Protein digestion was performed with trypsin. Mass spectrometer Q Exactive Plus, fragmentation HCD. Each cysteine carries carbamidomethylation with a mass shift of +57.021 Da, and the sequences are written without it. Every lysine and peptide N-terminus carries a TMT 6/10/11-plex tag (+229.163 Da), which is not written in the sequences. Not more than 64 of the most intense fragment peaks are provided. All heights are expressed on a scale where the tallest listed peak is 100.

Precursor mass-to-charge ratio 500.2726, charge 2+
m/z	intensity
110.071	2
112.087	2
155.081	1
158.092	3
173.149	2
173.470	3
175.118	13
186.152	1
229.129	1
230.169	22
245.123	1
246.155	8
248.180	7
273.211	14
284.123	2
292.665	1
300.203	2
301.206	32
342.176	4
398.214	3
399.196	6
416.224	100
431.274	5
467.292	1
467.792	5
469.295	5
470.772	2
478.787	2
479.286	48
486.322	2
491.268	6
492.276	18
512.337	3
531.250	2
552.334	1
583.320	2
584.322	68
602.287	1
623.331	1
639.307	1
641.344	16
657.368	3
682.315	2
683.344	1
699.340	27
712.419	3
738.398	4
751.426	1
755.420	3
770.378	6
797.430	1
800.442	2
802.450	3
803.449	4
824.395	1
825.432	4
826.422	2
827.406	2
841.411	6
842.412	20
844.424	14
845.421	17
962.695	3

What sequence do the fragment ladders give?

With m/z 500.2726 and charge 2+, the precursor has a neutral mass of 998.531 Da.

Reading from the C-terminal end, the y series starts at water plus a proton (19.018):
y1 175.118: +156.100 = R
y? 416.224: +241.106 = a gap, not read here
y? 531.250: +115.026 = D
y? 602.287: +71.037 = A
y? 699.340: +97.053 = P
From the final y ion to the whole peptide (MH+): 300.20 = A with the terminal +229.16

Reading from the N-terminal end, the b series starts at a proton (1.007):
b1 301.206: +300.199 = A with the terminal +229.16
b3 469.295: +168.089 = a gap that may be A + P (this step gives no order)
b4 584.322: +115.027 = D
b5 641.344: +57.022 = G
b6 738.398: +97.054 = P
b7 825.432: +87.034 = S
From the final b ion to the full peptide (MH+, water subtracted): 156.10 = R

The spectrum is assigned to APADGPSR, calculated mass 998.535 Da.

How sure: confident
Annotated peaks: immonium R-NH3 = 112.087, GP internal = 155.081, y1-NH3 = 158.092, y1 = 175.118, intact tag = 230.169, y2-NH3 = 245.123, a1 = 273.211, PAD internal = 284.123, b1 = 301.206, y3-NH3 = 342.176, y4-H2O = 398.214, y4-NH3 = 399.196, y4 = 416.224, b3 = 469.295, p-H2O²⁺ = 491.268, y5 = 531.250, b4 = 584.322, y6 = 602.287, b5-H2O = 623.331, b5 = 641.344, y7-NH3 = 682.315, y7 = 699.340, b6 = 738.398, a7 = 797.430, b7 = 825.432